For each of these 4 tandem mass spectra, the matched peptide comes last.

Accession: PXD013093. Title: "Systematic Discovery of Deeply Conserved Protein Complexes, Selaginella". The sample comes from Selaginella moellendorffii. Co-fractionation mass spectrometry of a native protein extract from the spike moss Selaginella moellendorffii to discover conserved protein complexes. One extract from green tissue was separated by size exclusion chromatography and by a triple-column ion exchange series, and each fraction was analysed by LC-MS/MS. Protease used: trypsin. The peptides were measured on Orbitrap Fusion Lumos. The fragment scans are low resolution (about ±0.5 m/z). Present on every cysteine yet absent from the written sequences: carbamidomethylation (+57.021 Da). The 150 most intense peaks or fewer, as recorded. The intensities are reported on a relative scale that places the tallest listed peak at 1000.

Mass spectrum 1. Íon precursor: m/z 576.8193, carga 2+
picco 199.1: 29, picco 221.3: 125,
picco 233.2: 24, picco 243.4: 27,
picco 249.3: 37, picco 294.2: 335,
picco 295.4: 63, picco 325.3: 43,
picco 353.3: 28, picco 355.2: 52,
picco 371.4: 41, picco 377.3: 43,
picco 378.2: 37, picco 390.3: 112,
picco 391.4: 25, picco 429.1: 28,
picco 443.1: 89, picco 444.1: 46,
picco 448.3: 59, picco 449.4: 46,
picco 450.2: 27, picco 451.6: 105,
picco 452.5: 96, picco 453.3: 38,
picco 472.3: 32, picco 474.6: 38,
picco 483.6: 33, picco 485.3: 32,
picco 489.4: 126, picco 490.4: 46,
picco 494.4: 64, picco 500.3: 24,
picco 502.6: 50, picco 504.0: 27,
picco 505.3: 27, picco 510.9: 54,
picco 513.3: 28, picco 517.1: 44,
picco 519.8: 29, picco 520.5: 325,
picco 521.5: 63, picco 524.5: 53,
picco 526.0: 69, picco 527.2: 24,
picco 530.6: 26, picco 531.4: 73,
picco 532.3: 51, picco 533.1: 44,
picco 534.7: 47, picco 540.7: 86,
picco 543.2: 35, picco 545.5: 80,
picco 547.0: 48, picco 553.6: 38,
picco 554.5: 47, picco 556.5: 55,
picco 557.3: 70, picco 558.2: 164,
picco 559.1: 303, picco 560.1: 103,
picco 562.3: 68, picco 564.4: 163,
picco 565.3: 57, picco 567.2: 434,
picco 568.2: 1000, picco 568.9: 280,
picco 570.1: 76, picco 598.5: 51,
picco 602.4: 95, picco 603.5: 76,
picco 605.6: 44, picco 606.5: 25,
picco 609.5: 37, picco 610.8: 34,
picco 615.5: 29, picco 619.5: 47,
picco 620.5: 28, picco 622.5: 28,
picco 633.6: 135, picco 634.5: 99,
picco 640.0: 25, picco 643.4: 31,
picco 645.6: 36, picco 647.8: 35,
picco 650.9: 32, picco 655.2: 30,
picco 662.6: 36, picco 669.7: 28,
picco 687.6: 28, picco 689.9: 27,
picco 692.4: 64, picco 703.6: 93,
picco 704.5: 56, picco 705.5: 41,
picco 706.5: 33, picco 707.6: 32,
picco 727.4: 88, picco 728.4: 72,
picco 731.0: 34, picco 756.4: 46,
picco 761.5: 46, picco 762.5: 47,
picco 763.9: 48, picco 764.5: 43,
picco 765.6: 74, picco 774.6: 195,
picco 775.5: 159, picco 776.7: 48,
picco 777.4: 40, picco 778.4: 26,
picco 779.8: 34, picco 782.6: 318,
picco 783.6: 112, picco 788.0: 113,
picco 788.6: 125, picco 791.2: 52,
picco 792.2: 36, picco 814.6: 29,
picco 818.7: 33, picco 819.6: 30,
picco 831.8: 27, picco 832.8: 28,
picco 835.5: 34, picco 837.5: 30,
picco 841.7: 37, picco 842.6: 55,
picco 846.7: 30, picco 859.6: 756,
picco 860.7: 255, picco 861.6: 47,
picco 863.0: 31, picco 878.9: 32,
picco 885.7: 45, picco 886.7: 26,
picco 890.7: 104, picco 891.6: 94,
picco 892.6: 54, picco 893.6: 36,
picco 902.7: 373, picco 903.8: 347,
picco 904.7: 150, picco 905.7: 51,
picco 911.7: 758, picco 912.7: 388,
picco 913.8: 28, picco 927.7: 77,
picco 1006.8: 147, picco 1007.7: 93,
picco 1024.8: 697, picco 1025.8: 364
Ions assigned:
- y2 +FK, 294.2
- y4 +PE, 520.5
- y5 +V, 619.5
- y6 +Y, 782.6
- y7 +E, 911.7
- y8 +I, 1024.8
- b3 +KIE, 371.4
- b5 +YV, 633.6
- b7 +PE, 859.6
- y5-NH3, 602.4
- y6-H2O, 764.5
- y6-NH3, 765.6
- b5-H2O, 615.5
- b7-NH3, 842.6
- precursor-H2O²⁺, 568.2
- y4 iso1, 521.5
- y6 iso1, 783.6
- b7 iso1, 860.7
- y7 iso1, 912.7
- y8 iso1, 1025.8
Proposed peptide: KIEYVPEFK
Confidence in the match: near certain
Close rivals: none
Formula: C56H85N11O15 | Cleavages seen: 6 of 8 | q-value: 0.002 | Order not shown by the fragments: P6-E7, F8-K9

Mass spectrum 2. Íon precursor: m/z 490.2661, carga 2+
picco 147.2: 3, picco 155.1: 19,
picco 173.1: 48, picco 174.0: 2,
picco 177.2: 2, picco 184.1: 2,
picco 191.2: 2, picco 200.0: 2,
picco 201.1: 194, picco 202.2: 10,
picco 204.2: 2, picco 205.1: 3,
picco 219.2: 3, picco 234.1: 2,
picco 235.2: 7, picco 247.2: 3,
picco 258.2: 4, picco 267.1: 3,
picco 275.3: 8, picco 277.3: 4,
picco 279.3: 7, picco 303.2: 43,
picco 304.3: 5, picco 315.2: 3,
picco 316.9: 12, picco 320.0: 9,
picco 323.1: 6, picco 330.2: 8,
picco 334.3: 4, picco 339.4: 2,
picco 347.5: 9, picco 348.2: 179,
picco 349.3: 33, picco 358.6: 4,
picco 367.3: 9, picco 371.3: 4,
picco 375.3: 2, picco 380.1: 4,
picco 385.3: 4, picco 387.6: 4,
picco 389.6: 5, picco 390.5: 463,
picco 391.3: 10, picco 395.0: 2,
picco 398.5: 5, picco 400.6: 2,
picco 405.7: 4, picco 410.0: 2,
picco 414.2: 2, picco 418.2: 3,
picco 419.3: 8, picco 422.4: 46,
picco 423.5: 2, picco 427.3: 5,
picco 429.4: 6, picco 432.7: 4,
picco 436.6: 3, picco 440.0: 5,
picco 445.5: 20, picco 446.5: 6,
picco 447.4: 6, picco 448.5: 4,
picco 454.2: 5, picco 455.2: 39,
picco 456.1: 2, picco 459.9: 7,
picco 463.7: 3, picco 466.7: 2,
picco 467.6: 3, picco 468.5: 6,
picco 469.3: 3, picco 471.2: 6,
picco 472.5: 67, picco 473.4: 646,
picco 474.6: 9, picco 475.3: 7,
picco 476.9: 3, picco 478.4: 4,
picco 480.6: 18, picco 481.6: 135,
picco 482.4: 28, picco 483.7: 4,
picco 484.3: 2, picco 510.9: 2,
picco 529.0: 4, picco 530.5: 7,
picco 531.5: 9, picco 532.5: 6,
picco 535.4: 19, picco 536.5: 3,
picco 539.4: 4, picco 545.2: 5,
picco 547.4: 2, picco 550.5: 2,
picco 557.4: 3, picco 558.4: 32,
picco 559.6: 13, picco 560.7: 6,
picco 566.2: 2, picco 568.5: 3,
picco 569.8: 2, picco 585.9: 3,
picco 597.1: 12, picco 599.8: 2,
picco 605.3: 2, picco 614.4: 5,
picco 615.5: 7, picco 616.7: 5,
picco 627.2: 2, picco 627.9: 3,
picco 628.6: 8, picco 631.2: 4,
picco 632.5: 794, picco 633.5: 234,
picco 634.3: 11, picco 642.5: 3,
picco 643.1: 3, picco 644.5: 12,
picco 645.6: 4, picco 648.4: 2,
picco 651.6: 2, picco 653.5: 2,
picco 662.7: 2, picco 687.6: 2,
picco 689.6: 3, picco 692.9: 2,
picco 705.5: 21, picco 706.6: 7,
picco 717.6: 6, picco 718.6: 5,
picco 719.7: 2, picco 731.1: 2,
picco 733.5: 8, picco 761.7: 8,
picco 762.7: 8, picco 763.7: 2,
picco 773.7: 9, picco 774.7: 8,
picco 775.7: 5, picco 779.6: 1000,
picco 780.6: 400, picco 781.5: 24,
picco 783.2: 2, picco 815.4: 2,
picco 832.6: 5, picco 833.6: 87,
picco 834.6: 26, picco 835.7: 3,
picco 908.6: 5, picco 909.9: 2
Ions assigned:
- y3 +FQK, 422.4
- y5 +PI, 632.5
- y6 +F, 779.6
- y6²⁺, 390.5
- b2 +AE, 201.1
- b3 +F, 348.2
- b4 +P, 445.5
- b5 +I, 558.4
- b6 +F, 705.5
- b7 +Q, 833.6
- a2, 173.1
- precursor-H2O²⁺, 481.6
- y3 iso1, 423.5
- b4 iso1, 446.5
- y5 iso1, 633.5
- b6 iso1, 706.6
- y6 iso1, 780.6
- b7 iso1, 834.6
Proposed peptide: AEFPIFQK
Confidence in the match: near certain
Close rivals: none
Formula: C48H70N10O12 | Cleavages seen: 6 of 7 | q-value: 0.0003 | Order not shown by the fragments: A1-E2

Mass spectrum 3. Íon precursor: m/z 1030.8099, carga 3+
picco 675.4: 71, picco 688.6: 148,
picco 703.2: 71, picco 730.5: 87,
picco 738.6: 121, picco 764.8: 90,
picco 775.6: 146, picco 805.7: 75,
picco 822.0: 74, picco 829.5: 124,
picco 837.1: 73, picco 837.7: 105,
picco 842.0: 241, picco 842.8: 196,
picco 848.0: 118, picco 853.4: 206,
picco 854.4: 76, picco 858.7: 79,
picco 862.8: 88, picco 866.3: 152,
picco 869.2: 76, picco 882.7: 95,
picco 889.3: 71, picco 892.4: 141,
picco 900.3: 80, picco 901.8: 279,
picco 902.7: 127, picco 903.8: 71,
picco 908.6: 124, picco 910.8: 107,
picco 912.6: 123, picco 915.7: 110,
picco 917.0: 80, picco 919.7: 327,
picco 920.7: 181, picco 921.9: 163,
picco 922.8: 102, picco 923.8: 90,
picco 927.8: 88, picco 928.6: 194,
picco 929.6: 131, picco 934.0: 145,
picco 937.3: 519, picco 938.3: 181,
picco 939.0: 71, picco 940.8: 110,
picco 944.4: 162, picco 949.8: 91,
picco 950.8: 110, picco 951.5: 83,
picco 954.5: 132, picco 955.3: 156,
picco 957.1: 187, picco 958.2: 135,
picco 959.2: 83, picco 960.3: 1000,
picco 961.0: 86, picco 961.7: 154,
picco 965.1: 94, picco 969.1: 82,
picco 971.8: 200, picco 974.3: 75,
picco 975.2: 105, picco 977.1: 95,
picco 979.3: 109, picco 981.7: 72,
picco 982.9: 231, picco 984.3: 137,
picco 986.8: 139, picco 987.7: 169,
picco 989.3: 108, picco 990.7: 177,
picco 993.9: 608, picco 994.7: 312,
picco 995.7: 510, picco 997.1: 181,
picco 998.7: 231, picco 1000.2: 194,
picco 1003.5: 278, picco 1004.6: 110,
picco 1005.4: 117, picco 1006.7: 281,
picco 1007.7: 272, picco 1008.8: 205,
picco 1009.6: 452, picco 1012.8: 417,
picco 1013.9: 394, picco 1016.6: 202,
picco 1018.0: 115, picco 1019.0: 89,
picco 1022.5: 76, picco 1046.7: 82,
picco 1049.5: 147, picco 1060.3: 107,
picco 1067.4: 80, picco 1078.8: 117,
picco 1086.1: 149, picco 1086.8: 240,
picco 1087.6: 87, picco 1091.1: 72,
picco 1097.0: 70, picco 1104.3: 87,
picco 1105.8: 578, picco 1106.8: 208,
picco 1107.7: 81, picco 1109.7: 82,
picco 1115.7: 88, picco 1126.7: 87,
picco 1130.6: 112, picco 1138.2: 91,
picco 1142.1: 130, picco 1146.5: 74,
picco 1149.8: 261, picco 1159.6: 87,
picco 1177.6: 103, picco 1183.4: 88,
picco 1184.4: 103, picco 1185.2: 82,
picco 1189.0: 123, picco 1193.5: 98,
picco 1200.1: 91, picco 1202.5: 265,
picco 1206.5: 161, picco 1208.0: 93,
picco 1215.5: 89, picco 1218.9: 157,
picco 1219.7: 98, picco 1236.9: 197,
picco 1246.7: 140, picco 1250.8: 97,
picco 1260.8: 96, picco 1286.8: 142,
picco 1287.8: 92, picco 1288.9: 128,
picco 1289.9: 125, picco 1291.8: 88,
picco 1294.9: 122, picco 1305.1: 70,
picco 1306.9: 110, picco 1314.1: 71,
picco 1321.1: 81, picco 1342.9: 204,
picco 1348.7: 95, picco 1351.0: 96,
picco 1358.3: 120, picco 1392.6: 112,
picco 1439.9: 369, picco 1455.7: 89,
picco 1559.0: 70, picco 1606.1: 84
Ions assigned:
- y9, 919.7
- y19²⁺, 1012.8
- b10, 1067.4
- b18²⁺, 937.3
- b19²⁺ +I, 993.9
- b20²⁺ +W, 1086.8
- b24²⁺, 1250.8
- y9 iso1, 920.7
Proposed peptide: TGM(ox)LPDNHGQNELYSGAAIWGSSPSIDEK
Confidence in the match: near certain
Close rivals: none
Formula: C132H200N36O48S | Cleavages seen: 5 of 28 | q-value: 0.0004 | Order not shown by the fragments: T1-Q10, N11-A18, G21-P24, S25-K29

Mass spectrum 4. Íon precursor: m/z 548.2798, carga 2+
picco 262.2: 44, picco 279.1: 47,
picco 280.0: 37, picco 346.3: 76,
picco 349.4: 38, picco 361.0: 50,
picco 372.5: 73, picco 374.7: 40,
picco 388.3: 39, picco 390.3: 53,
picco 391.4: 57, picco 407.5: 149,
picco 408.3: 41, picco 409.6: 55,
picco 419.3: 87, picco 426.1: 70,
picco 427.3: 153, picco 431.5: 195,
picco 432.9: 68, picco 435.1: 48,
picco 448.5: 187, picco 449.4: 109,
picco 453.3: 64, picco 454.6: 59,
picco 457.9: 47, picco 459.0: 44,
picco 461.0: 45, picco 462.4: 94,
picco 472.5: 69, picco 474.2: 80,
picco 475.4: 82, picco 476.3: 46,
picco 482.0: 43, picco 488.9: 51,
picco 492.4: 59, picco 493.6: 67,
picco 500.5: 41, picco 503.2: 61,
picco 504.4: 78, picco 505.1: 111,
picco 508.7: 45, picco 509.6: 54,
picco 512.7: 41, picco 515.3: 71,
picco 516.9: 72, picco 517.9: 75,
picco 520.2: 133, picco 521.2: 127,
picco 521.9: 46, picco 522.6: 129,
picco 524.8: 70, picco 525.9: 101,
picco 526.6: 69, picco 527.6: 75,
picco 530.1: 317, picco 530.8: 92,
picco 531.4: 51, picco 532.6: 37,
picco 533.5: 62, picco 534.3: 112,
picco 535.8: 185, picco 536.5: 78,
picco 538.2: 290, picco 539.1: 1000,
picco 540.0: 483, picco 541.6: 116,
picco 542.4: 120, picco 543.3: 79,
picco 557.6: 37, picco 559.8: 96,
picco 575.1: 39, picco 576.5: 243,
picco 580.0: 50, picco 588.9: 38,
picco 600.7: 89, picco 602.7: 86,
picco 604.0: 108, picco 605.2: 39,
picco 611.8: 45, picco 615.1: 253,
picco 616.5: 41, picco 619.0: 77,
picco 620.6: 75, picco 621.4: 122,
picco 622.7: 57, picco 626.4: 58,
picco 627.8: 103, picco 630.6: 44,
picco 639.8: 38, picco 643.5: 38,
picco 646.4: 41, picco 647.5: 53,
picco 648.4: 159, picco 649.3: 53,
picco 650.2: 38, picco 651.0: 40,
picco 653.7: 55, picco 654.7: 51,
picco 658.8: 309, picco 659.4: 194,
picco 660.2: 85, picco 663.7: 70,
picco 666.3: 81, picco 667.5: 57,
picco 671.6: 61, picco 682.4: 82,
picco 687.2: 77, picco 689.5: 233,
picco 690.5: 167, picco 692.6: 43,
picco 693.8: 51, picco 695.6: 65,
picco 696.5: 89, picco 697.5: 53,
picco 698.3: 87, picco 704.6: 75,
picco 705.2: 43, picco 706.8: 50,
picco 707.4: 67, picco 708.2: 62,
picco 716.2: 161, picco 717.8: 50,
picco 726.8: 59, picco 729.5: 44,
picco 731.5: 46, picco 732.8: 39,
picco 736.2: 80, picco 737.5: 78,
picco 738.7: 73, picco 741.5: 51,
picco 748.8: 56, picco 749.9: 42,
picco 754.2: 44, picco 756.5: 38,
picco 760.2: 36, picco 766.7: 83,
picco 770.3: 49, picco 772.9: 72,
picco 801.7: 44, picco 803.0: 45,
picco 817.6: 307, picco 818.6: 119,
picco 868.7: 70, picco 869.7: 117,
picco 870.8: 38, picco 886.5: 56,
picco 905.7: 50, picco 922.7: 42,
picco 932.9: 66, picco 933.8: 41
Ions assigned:
- y3 +LMK, 391.4
- y4 +G, 448.5
- y5 +Q, 576.5
- y6 +L, 689.5
- y7 +Q, 817.6
- b3 +YDQ, 407.5
- b4 +L, 520.2
- b5 +Q, 648.4
- b3-NH3, 390.3
- precursor-H2O²⁺, 539.1
- b3 iso1, 408.3
- b5 iso1, 649.3
Proposed peptide: YDQLQGLMK
Confidence in the match: near certain
Close rivals: none
Formula: C48H78N12O15S | Cleavages seen: 5 of 8 | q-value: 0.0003 | Order not shown by the fragments: Y1-D2, L7-K9